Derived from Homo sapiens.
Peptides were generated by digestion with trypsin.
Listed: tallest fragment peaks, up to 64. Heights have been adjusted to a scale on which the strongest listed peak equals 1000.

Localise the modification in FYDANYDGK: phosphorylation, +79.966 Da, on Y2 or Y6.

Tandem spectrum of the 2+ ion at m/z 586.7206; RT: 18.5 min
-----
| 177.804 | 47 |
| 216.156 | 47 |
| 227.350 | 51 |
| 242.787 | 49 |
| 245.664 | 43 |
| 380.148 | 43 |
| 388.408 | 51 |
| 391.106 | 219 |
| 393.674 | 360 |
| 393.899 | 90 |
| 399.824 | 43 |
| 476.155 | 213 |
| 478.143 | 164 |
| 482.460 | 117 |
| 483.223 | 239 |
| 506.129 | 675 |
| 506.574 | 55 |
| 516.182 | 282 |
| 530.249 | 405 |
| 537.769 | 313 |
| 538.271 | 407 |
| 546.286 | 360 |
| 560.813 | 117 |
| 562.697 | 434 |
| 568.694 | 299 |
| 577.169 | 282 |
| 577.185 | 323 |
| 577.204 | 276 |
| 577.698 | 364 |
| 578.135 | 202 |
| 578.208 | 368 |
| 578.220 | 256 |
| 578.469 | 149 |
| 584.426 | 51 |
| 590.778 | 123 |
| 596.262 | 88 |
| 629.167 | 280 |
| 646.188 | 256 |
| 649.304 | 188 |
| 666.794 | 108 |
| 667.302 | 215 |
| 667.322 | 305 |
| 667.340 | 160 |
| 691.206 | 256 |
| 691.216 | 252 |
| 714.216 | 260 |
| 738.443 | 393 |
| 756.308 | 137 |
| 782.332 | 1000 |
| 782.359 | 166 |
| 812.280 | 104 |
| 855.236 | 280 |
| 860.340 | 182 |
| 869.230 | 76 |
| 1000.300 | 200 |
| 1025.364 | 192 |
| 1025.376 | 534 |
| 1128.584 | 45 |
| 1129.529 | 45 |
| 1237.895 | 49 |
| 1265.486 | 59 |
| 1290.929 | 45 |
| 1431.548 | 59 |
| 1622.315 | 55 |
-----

Site: Y2. Peptide: FY[Phospho]DANYDGK. Ion(s) b(3) at 506.129, b(4) at 577.169 and y(7) at 782.332: match for Y2, no match for Y6.

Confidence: 99%
Matched peaks: 391.11 (b(2)); 478.14 (a(3)); 506.13 (b(3)); 577.17 (b(4)); 578.21 (p-NH3(2+)); 596.26 (y(5)); 649.30 (y(6)-H2O); 667.30 (y(6)); 691.22 (b(5)); 782.33 (y(7)); 1025.36 (y(8))